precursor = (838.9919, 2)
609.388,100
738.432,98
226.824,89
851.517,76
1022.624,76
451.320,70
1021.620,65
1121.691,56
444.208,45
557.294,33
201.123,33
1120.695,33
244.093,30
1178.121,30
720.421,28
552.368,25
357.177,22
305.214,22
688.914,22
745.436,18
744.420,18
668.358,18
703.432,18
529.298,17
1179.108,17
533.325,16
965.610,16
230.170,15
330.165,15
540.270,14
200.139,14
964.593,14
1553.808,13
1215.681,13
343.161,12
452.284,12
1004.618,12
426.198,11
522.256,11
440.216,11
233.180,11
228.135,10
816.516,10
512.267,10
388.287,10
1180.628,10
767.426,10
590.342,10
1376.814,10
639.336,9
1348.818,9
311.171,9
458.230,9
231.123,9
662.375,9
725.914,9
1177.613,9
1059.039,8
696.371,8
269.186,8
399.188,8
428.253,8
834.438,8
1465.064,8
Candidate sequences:
  TVENIVGLIEGTK[TMTpro] - confident
PTMs: a TMTpro tag on K13 | Mass error: +0.7 ppm | Cleavages seen: 11 of 12 | Protein match: Peptidyl-prolyl cis-trans isomerase (ppiA, Q6MRB4) | Residues: 67-79 | Neutral mass: 1675.969 Da
Interpreted peaks:
609.388,100 <y3>
738.432,98 <y4>
226.824,89 <n/a>
851.517,76 <y5>
1022.624,76 <y7 M+1>
451.320,70 <y1>
1021.620,65 <y7>
1121.691,56 <n/a>
444.208,45 <b4>
557.294,33 <b5>
201.123,33 <b2>
1120.695,33 <y8>
244.093,30 <int. EN>
1178.121,30 <n/a>
720.421,28 <y4-H2O>
552.368,25 <y2>
357.177,22 <int. ENI>
305.214,22 <intact tag>
688.914,22 <n/a>
745.436,18 <n/a>
744.420,18 <n/a>
668.358,18 <n/a>
703.432,18 <n/a>
529.298,17 <a5>
1179.108,17 <n/a>
533.325,16 <n/a>
965.610,16 <n/a>
230.170,15 <n/a>
330.165,15 <b3>
540.270,14 <b5-NH3>
200.139,14 <int. NI-CO>
964.593,14 <y6>
1553.808,13 <n/a>
1215.681,13 <n/a>
343.161,12 <int. VEN>
452.284,12 <n/a>
1004.618,12 <n/a>
426.198,11 <b4-H2O>
522.256,11 <n/a>
440.216,11 <n/a>
233.180,11 <n/a>
228.135,10 <int. NI>
816.516,10 <n/a>
512.267,10 <n/a>
388.287,10 <n/a>
1180.628,10 <n/a>
767.426,10 <n/a>
590.342,10 <n/a>
1376.814,10 <n/a>
639.336,9 <b6-NH3>
1348.818,9 <n/a>
311.171,9 <n/a>
458.230,9 <n/a>
231.123,9 <n/a>
662.375,9 <n/a>
725.914,9 <n/a>
1177.613,9 <n/a>
1059.039,8 <n/a>
696.371,8 <n/a>
269.186,8 <n/a>
399.188,8 <n/a>
428.253,8 <n/a>
834.438,8 <n/a>
1465.064,8 <n/a>

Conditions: Proteolytic enzyme: trypsin. For these measurements the instrument was Orbitrap Fusion Lumos.